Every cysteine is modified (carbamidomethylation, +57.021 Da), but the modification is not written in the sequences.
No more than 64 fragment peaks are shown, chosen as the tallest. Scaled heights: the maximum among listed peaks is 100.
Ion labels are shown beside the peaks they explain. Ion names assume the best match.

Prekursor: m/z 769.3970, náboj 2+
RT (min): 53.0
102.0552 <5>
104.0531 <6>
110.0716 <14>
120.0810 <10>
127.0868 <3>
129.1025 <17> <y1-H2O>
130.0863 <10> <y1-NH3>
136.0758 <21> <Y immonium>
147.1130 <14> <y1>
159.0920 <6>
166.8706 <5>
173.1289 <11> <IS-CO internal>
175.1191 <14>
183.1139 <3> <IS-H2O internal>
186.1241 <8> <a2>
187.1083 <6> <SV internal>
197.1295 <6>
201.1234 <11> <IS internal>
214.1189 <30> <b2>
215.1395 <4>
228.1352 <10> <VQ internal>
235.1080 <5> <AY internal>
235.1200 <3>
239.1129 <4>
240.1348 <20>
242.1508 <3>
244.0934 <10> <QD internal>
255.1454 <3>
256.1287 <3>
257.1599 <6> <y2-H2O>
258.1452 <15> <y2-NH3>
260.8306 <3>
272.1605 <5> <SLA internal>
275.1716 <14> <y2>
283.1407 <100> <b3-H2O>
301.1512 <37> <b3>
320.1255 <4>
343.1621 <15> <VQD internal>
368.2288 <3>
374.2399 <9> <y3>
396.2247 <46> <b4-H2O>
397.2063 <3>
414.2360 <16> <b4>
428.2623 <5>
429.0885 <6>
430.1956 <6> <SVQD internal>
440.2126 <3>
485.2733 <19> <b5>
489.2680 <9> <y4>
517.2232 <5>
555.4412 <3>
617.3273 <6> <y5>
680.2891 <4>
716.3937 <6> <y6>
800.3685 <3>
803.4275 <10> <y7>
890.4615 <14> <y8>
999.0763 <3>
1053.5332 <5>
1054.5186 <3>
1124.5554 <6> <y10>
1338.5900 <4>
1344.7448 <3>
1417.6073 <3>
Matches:
#1 [Carbamyl]-GISLAYSSVQDVQK	99%
Mods: carbamylation on the N-terminus | Precursor mass error: +0.7 ppm | Source protein: ADP-ribosylhydrolase ARH3 (ADPRS, Q9NX46) | Species: Homo sapiens | Stretches of unproven order: G1-I2

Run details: Species sampled: Homo sapiens. The sample: clinical group: histologically normal; time: adult; material: CD4+ T cells; extract: basic reversed-phase peptide fractionation; method: basic reversed-phase fractionation, LTQ Orbitrap Velos; fraction: 08. Dissociation method: HCD.